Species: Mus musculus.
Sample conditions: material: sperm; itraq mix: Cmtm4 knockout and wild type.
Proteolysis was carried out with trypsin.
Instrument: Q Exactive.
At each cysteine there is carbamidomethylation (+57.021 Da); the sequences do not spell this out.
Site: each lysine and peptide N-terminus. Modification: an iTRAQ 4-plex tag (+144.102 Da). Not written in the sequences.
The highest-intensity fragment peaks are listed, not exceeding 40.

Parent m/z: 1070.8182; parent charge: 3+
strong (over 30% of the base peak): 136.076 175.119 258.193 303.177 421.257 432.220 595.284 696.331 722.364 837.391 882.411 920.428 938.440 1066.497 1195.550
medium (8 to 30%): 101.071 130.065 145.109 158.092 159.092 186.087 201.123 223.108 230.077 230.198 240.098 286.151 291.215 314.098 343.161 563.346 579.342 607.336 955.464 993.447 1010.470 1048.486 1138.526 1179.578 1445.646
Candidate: LYWDDTQLNDLEDSYGQQWTYEQR (almost certain, 99%)
Matched intensity: 90%
Bonds covered: 18 of 23
Source protein: Sodium/potassium-transporting ATPase subunit alpha-4 (Atp1a4, Q9WV27)
Location: 897-920
Species: Mus musculus
Order not fixed by the main ion series: N9-D13, S14-Y15
Assigned peaks: b5 (837.391), b4 (722.364), y2 (303.177), y5 (696.331), y6 (882.411), imm(Y) (136.076), y9 (1195.550), b7 (1066.497), y4 (595.284), y1 (175.119), b2 (421.257), b1 (258.193), b6 (938.440), y3 (432.220), b6-H2O (920.428), b3 (607.336), y7 (1010.470), a3 (579.342), int(LND) (343.161), intact tag (145.109), y2-NH3 (286.151), b7-H2O (1048.486), int(ND) (230.077), imm(W) (159.092), imm(Q) (101.071), int(GQ) (186.087), y11 (1445.646), a1 (230.198), y7-NH3 (993.447), y1-NH3 (158.092), b8 (1179.578), y8 (1138.526)